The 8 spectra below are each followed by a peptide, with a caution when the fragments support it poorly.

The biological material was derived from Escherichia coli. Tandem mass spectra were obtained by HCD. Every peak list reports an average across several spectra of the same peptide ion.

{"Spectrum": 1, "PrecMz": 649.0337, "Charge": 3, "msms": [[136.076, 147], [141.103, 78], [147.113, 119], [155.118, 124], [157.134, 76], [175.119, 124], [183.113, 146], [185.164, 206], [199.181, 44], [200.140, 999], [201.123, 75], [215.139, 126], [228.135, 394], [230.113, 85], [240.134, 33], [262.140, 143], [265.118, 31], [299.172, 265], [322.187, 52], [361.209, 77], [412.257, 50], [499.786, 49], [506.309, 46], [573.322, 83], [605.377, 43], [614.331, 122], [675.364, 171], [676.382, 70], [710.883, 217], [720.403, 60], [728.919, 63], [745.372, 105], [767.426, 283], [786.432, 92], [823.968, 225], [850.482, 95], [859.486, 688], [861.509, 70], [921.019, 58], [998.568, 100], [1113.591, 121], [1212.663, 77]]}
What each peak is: y1 +K (147.113) | y2 +D (262.140) | y3 +V (361.209) | y8 (861.509) | y9 +H (998.568) | y9^2+ (499.786) | y10 +D (1113.591) | y11 +V (1212.663) | y12^2+ +H (675.364) | y13^2+ +A (710.883) | y14^2+ +I (767.426) | y15^2+ +I (823.968) | y16^2+ +A (859.486) | y16^3+ (573.322) | b2 +NI (228.135) | b3 +A (299.172) | b4 +I (412.257) | y16-H2O^2+ (850.482) | a2 (200.140) | internal TL (215.139) | internal IAH (322.187)
Interpretation: NIAIIAHVDHGKTTLVDK, near certain, 99%

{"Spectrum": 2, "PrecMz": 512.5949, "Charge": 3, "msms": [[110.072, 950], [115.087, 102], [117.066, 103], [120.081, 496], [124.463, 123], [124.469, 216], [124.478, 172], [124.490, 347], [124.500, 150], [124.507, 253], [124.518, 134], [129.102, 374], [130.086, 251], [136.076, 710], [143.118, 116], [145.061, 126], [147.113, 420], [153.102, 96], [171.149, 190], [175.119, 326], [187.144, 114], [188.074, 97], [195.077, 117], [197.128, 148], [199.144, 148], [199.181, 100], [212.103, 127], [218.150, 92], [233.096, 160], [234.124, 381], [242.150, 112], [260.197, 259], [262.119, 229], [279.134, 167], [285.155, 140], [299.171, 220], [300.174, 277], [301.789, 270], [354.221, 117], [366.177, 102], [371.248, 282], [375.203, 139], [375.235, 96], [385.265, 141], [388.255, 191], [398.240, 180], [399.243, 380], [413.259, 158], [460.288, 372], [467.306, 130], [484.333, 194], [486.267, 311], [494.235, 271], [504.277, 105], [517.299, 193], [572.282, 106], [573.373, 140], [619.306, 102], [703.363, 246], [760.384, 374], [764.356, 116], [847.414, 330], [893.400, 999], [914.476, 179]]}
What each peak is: y1 +K (147.113) | y2 +L (260.197) | y4 +GA (388.255) | y5 +E (517.299) | y7 +GE (703.363) | y8 +G (760.384) | y9 +S (847.414) | b2 +NF (262.119) | b3 +I (375.203) | y1-H2O (129.102) | y1-NH3 (130.086) | b6-H2O (572.282) | a2 (234.124) | internal GAL (242.150) | imm(F) (120.081)
Interpretation: NFIGTGVSGGEEGALK, near certain, 99%

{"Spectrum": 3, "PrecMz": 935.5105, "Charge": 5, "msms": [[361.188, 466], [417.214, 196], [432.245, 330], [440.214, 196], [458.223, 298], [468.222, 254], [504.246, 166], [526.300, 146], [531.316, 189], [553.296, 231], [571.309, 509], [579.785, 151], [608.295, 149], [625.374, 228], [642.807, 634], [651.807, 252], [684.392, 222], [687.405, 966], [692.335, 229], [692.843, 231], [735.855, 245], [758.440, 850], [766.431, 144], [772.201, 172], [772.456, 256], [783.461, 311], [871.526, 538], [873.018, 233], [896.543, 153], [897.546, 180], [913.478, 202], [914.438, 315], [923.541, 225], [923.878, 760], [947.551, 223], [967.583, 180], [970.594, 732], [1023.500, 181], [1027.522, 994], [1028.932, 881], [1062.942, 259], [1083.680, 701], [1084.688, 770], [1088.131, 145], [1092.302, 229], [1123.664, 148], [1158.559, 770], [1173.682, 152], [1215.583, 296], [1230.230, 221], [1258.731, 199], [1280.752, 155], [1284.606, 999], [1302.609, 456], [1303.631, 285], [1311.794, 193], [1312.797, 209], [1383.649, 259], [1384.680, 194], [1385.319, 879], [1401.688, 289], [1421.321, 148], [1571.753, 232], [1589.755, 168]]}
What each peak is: y8 (923.541) | y15^2+ (873.018) | y21^2+ (1173.682) | y25^2+ (1385.319) | y25^3+ (923.878) | y26^3+ +A (947.551) | y28^3+ +PF (1028.932) | b3 +NFV (361.188) | b8 (914.438) | b9 +L (1027.522) | b10 +M (1158.559) | b10^2+ (579.785) | b11 +G (1215.583) | b11^2+ (608.295) | b12 +S (1302.609) | b12^2+ (651.807) | b13 +V (1401.688) | b15 +ST (1589.755) | y13-NH3^2+ (766.431) | b12-H2O (1284.606) | b12-H2O^2+ (642.807) | b13-NH3 (1384.680) | b13-H2O^2+ (692.335) | b13-NH3^2+ (692.843) | b14-H2O^2+ (735.855) | b15-H2O (1571.753) | internal TPFA (417.214) | internal PFAPI (526.300) | internal PFAPIV (625.374) | b12 13C (1303.631)
Interpretation: NFVLSHTDLMGSVSTPFAPIVNTATSLKPVRQLLDAALKIDHR, very likely, 90%

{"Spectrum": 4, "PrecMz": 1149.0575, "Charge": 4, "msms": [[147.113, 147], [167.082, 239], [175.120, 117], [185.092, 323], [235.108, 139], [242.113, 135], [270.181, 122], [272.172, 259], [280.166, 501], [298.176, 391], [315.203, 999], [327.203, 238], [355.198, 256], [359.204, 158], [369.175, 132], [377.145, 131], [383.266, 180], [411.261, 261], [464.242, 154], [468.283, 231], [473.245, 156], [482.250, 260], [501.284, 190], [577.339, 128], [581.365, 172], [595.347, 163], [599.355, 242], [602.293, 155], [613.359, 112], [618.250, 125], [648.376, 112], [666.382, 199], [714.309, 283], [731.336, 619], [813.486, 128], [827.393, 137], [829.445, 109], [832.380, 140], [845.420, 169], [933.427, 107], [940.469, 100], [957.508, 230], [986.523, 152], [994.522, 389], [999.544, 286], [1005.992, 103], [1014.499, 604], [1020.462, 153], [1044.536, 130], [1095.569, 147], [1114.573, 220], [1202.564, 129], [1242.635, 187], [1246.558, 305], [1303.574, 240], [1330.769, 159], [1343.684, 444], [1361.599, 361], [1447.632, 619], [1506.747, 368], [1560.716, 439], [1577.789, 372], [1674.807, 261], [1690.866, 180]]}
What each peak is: y1 +K (147.113) | y3 +PA (315.203) | y6 +VGQ (599.355) | y8 +TL (813.486) | y10 +GE (999.544) | y11 +D (1114.573) | y12 +Q (1242.635) | y13 +T (1343.684) | y14 +Y (1506.747) | y15 +A (1577.789) | y16 +I (1690.866) | y19^2+ +PSI (994.522) | y21^2+ +TT (1095.569) | y3-NH3 (298.176) | internal LVG (270.181) | internal RTT (359.204) | internal PSII (411.261)
Interpretation: NSC(+57.02)VAIM(+15.99)DGTTPRVLEN(+0.98)AEGDRTTPSIIAYTQDGETLVGQPAK, likely, 80%; alternatively N(+0.98)SC(+57.02)VAIM(+15.99)DGTTPRVLENAEGDRTTPSIIAYTQDGETLVGQPAK, long shot, 10%
Too few site-determining ions to place the modification firmly.

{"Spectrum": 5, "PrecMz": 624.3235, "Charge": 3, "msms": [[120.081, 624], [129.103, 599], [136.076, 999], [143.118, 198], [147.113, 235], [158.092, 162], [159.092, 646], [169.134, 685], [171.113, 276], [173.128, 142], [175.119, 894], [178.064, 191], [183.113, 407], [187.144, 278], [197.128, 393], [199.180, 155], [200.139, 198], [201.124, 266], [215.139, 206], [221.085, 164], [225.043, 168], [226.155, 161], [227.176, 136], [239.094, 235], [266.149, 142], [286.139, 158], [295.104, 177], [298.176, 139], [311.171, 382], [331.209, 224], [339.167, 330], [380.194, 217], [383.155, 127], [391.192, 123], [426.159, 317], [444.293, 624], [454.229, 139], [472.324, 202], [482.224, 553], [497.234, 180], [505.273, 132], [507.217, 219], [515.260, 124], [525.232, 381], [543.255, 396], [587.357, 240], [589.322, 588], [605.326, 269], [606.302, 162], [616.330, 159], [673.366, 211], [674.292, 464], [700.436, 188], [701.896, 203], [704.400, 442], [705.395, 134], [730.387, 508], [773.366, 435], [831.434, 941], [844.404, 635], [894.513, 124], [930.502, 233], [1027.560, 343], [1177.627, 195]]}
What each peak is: y1 +R (175.119) | y4 +ALI (472.324) | y5 +D (587.357) | y6 +I (700.436) | y8 +GH (894.513) | y11^2+ +AHE (616.330) | y1-NH3 (158.092) | imm(W) (159.092)
Interpretation: NPWEIAHEGHIDALIR, very likely, 90%

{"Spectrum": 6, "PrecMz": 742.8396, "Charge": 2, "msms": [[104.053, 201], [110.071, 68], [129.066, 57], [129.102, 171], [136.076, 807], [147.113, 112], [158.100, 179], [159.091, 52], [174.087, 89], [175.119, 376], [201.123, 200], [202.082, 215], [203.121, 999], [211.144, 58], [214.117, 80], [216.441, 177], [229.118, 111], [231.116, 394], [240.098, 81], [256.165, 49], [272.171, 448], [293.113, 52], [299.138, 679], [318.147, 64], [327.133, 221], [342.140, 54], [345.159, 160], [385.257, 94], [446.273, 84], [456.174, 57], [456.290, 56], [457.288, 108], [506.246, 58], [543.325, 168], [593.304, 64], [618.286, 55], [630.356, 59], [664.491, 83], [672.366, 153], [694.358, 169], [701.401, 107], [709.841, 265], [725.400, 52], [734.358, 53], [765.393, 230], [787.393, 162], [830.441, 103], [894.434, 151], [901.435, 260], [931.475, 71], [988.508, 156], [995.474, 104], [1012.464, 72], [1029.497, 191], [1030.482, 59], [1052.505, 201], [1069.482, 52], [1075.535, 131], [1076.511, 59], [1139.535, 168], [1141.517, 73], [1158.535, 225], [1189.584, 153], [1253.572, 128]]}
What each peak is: y1 +R (175.119) | y4 +SAI (446.273) | y5 +M(+15.99) (593.304) | y6 +T (694.358) | y7 +A (765.393) | y8 +E (894.434) | y9 +T (995.474) | y10 +G (1052.505) | y11 +S (1139.535) | b2 +MV (231.116) | y6-CH4SO (630.356) | y7-CH4SO (701.401) | y8-CH4SO (830.441) | y9-CH4SO (931.475) | y10-CH4SO (988.508) | y11-CH4SO (1075.535) | a2 (203.121) | a3 (318.147) | imm(M) (104.053)
Interpretation: MVN(+0.98)SGTEATM(+15.99)SAIR, near certain, 99%
Probably co-isolated: YYEQNDESALPR, charge 2, m/z 742.84; its peaks: y2 (272.171) | b2 (327.133) | y3 (385.257) | b3 (456.174) | y4 (456.290) | y5 (543.325) | y6 (672.366) | y7 (787.393) | y8 (901.435) | y9 (1029.497) | y10 (1158.535)

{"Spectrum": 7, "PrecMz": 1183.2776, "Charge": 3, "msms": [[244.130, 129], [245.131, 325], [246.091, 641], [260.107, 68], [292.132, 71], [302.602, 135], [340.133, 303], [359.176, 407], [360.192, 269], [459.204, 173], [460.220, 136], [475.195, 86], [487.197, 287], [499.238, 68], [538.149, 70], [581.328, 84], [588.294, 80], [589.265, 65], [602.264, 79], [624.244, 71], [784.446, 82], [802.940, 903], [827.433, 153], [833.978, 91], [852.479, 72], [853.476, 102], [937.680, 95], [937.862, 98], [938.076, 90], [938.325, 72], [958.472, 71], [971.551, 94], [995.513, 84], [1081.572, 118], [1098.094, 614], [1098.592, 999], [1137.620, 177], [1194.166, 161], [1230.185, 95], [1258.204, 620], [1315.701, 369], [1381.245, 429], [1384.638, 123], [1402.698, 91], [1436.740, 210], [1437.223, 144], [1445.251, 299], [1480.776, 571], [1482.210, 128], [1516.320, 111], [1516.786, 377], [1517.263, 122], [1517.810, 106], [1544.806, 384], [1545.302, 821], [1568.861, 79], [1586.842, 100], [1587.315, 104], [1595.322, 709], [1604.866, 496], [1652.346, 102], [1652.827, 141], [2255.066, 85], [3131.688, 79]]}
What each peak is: y14 (1604.866) | y14^2+ (802.940) | y21^2+ (1137.620) | y22^2+ +I (1194.166) | y24^2+ +GA (1258.204) | y25^2+ +D (1315.701) | y26^2+ +M (1381.245) | y27^2+ +Q (1445.251) | y28^2+ +A (1480.776) | y29^2+ +A (1516.320) | y30^2+ +G (1544.806) | y31^2+ +T (1595.322) | b2 +NM (246.091) | b3 +I (359.176) | b4 +T (460.220) | b6 +GA (588.294) | y14-H2O (1586.842) | y27-NH3^2+ (1436.740) | b5-H2O (499.238) | internal AAT (244.130) | internal MI (245.131) | internal QM (260.107) | y27-NH3^2+ 13C (1437.223) | y30^2+ 13C (1545.302)
Interpretation: NMITGAAQMDGAILVVAATDGPMPQTREHILLGR, very likely, 90%

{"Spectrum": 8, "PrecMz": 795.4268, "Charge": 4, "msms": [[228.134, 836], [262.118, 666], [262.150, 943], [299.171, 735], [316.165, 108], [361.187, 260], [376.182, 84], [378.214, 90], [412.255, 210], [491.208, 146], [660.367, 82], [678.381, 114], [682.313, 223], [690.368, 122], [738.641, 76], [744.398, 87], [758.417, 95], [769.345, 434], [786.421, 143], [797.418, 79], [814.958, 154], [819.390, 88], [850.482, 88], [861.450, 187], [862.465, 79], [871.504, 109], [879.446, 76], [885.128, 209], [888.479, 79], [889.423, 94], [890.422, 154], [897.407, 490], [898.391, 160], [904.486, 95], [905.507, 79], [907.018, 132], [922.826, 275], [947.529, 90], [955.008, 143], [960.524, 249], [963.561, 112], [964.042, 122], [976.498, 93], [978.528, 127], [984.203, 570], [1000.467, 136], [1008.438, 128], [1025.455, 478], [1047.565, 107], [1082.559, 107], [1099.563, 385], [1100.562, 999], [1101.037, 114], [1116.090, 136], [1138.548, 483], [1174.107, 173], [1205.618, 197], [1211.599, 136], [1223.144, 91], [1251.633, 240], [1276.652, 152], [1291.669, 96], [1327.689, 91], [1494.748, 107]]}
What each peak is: y2 +SR (262.150) | y6 (682.313) | y7 +S (769.345) | y8 +Q (897.407) | y9 +Q (1025.455) | y10 +L (1138.548) | y11 +L (1251.633) | y12^2+ +K (690.368) | y13 +D (1494.748) | y14^2+ +V (797.418) | y16^2+ +TL (904.486) | y17^2+ +T (955.008) | y19^2+ +GK (1047.565) | y20^2+ +H (1116.090) | y20^3+ (744.398) | y22^2+ +VD (1223.144) | y23^2+ +H (1291.669) | y23^3+ (861.450) | y24^3+ +A (885.128) | y25^3+ +I (922.826) | y26^3+ +I (960.524) | y27^3+ +A (984.203) | y9-NH3 (1008.438)
Interpretation: N(+0.98)IAIIAHVDHGKTTLVDKLLQQSGTFDSR, near certain, 99%